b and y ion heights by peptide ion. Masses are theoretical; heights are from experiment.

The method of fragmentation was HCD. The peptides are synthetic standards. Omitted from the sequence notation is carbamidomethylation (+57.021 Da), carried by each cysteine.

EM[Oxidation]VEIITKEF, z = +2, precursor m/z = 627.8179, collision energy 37
166.086	416	y1
277.085	999	b2
295.129	83	y2
376.154	333	b3
423.224	638	y3
505.196	166	b4
524.271	694	y4
618.280	83	b5
637.356	305	y5
750.440	166	y6
879.482	83	y7
978.551	55	y8

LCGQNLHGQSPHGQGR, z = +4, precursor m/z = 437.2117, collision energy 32
175.119	120	y1
232.140	60	y2
274.122	100	b2
277.643	140	y5 2+
326.170	230	y6 2+
354.173	120	y10 3+
360.199	40	y3
369.686	90	y7 2+
391.867	40	y11 3+
417.220	539	y4
429.882	80	y12 3+
433.715	20	y8 2+
462.226	440	y9 2+
491.575	460	y14 3+
530.755	999	y10 2+
544.918	420	y15 3+
554.279	240	y5
573.245	110	b5
587.297	140	y11 2+
644.319	280	y12 2+
651.332	350	y6
708.348	40	y13 2+
736.859	70	y14 2+
738.364	180	y7
866.423	120	y8
923.444	250	y9
1060.503	60	y10

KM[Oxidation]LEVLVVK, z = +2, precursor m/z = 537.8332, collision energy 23
147.113	410	y1
246.181	430	y2
276.138	160	b2
345.250	90	y3
365.712	70	b6 2+
389.222	30	b3
415.246	100	b7 2+
458.334	60	y4
464.780	80	b8 2+
473.786	110	y8 2+
557.402	100	y5
617.333	100	b5
686.445	80	y6
730.417	210	b6
799.529	539	y7
829.485	709	b7
928.554	480	b8
946.564	999	y8

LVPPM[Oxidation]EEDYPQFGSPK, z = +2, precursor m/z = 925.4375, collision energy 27
244.166	20	y2
760.399	20	y7
770.835	40	y13 2+
819.361	999	y14 2+
923.462	20	y8
1540.662	10	y13